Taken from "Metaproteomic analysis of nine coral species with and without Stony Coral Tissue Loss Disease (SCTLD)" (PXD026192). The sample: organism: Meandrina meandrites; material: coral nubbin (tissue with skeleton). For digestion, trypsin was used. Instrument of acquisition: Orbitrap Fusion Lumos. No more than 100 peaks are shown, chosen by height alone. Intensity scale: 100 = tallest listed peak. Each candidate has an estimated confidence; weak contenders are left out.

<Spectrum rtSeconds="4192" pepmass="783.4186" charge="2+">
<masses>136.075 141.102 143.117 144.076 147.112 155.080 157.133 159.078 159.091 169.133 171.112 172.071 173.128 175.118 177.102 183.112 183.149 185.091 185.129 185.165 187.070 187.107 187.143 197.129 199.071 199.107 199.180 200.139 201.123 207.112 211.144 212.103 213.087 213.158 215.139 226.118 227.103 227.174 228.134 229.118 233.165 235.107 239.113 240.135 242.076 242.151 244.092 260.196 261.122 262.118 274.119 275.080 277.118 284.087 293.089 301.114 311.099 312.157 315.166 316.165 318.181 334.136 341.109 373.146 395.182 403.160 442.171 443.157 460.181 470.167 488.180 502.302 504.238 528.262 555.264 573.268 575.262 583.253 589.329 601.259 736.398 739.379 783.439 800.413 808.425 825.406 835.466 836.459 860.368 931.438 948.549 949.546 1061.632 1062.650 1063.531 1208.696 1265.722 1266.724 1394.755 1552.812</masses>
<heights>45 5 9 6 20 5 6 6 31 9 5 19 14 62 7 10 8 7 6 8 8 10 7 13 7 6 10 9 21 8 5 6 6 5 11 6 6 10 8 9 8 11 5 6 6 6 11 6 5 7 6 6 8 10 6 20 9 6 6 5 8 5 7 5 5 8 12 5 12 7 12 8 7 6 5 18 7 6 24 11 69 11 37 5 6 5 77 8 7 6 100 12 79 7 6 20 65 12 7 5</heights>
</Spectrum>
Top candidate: NGEGFLLVFSVIDR
Conf.: 99%
Chemical formula: C72H112N18O21; Theoretical neutral mass: 1564.8249 Da; Intensity explained: 56%; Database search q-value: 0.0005; Residues the ladder does not order: N1-G2, V11-D13
Assignments: 948.549 is y8, 1061.632 is y9, 835.466 is y7, 736.398 is y6, 1265.722 is y11, 175.118 is y1, 589.329 is y5, 201.123 is int(ID-CO), 301.114 is b3, 1208.696 is y10, 172.071 is b2, 949.546 is y8 M+1, 488.180 is b5-NH3, 1266.724 is y11 M+1, 244.092 is int(GEG), 601.259 is b6-NH3, 235.107 is int(FS), 227.174 is int(LL), 284.087 is b3-NH3, 187.107 is int(SV), 199.180 is int(LL-CO), 229.118 is int(ID), 185.165 is int(LV-CO), 318.181 is int(GFL), 207.112 is int(FS-CO), 187.070 is int(GE), 502.302 is y4, 341.109 is b4-NH3, 1394.755 is y12, 144.076 is a2, 213.158 is int(LV), 334.136 is int(EGF)